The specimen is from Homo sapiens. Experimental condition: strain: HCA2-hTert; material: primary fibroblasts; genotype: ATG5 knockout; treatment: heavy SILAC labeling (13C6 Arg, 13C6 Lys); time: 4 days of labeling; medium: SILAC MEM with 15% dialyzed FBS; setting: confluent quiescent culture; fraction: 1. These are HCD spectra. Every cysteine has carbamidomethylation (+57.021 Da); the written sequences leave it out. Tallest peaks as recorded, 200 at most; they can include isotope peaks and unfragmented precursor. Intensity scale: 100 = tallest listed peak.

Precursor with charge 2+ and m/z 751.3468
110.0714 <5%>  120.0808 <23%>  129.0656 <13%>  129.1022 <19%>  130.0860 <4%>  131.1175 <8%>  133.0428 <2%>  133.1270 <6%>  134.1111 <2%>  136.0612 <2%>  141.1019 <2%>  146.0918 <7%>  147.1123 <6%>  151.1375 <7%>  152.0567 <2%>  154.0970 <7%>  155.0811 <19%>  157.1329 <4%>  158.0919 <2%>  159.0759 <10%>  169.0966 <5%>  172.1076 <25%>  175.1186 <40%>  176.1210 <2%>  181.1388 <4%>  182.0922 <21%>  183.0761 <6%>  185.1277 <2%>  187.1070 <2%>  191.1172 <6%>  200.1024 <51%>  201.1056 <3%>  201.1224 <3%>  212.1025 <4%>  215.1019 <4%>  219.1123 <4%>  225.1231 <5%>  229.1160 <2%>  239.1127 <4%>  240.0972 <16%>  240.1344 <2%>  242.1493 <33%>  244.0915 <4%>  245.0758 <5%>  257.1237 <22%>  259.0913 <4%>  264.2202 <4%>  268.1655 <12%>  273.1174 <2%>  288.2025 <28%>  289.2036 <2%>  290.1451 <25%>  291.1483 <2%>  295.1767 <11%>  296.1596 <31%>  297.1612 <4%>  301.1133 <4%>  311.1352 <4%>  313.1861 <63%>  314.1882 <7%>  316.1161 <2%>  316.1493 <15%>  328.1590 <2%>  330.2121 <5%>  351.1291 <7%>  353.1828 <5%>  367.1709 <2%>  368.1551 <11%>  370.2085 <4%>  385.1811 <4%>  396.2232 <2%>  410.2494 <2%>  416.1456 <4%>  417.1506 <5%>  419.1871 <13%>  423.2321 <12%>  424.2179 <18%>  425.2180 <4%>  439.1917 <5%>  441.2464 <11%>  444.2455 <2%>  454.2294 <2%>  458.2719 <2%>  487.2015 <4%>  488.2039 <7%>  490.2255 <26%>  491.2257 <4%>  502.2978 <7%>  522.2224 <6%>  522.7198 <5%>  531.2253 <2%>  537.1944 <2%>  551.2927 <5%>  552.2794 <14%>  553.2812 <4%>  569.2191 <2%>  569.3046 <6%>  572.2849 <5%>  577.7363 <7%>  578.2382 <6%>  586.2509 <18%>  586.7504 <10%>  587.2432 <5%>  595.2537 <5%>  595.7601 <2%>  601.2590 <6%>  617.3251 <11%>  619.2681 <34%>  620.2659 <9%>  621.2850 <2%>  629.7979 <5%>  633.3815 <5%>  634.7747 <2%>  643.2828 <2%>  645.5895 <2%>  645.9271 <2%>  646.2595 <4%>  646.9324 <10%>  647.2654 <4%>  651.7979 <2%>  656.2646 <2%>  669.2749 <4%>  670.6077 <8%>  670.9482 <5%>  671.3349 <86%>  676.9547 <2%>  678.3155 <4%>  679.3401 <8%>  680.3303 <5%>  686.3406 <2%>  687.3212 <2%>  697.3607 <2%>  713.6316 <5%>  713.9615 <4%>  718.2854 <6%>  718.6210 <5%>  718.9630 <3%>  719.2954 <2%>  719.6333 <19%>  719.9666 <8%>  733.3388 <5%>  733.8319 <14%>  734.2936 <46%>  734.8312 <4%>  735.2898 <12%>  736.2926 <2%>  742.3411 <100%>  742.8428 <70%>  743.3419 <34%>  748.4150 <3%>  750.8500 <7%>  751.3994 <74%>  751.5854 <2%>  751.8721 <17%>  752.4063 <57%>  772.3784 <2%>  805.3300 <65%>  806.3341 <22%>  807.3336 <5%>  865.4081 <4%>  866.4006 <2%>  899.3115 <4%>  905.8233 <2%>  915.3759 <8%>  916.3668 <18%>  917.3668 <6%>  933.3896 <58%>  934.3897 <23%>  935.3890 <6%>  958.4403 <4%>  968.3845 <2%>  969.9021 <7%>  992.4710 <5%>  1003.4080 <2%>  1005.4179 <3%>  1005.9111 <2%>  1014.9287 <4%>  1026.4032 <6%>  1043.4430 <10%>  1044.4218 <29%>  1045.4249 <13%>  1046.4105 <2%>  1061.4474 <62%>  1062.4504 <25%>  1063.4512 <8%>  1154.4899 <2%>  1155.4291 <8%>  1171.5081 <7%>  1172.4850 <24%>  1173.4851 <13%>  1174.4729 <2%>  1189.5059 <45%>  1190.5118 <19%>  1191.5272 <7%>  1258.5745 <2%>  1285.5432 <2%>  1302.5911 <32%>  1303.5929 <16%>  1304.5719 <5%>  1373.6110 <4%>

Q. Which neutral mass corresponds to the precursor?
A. Using (m/z − 1.00728) × 2, the mass is 1500.679 Da.

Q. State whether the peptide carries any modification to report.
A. No modification to report.

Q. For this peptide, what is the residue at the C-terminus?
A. That is arginine (R).

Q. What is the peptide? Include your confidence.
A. QALQQQADEAEDR 0.99

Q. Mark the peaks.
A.
175.1186,y(1)+
290.1451,y(2)+
419.1871,y(3)+
490.2255,y(4)+
619.2681,y(5)+
734.2936,y(6)+
805.3300,y(7)+
933.3896,y(8)+
1061.4474,y(9)+
531.2253,y(9)++
1189.5059,y(10)+
595.2537,y(10)++
1302.5911,y(11)+
651.7979,y(11)++
687.3212,y(12)++
200.1024,b(2)+
313.1861,b(3)+
441.2464,b(4)+
569.3046,b(5)+
697.3607,b(6)+
158.0919,y(1)-NH3+
273.1174,y(2)-NH3+
601.2590,y(5)-H2O+
915.3759,y(8)-H2O+
916.3668,y(8)-NH3+
1043.4430,y(9)-H2O+
1044.4218,y(9)-NH3+
522.2224,y(9)-H2O++
1172.4850,y(10)-NH3+
586.2509,y(10)-H2O++
643.2828,y(11)-NH3++
678.3155,y(12)-H2O++
182.0922,b(2)-H2O+
183.0761,b(2)-NH3+
295.1767,b(3)-H2O+
296.1596,b(3)-NH3+
423.2321,b(4)-H2O+
424.2179,b(4)-NH3+
551.2927,b(5)-H2O+
552.2794,b(5)-NH3+
680.3303,b(6)-NH3+
865.4081,b(8)-H2O+
866.4006,b(8)-NH3+
172.1076,a(2)+
742.3411,prec-H2O++
157.1329,AL-CO internal
185.1277,AL internal
242.1493,LQ internal
245.0758,DE internal
257.1237,QQ internal
316.1161,ADE internal
328.1590,QQA internal
370.2085,LQQ internal
385.1811,QQQ internal
176.1210,y(1)+ iso1
201.1056,b(2)+ iso1
291.1483,y(2)+ iso1
297.1612,b(3)-NH3+ iso1
314.1882,b(3)+ iso1
425.2180,b(4)-NH3+ iso1
491.2257,y(4)+ iso1
522.7198,y(9)-H2O++ iso1
553.2812,b(5)-NH3+ iso1
586.7504,y(10)-H2O++ iso1
595.7601,y(10)++ iso1
620.2659,y(5)+ iso1
742.8428,prec-H2O++ iso1
743.3419,prec-H2O++ iso2
806.3341,y(7)+ iso1
807.3336,y(7)+ iso2
917.3668,y(8)-NH3+ iso1
934.3897,y(8)+ iso1
935.3890,y(8)+ iso2
1045.4249,y(9)-NH3+ iso1
1062.4504,y(9)+ iso1
1063.4512,y(9)+ iso2
1173.4851,y(10)-NH3+ iso1
1190.5118,y(10)+ iso1
1303.5929,y(11)+ iso1

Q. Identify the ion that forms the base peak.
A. For m/z 742.3411, the assignment is prec-H2O++: the whole peptide after loss of water.

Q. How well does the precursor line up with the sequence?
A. -0.9 ppm, based on a calculated m/z of 751.3475.

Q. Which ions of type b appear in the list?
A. b2, b3, b4, b5 and b6.

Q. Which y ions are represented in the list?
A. y1, y2, y3, y4, y5, y6, y7, y8, y9, y10, y11 and y12.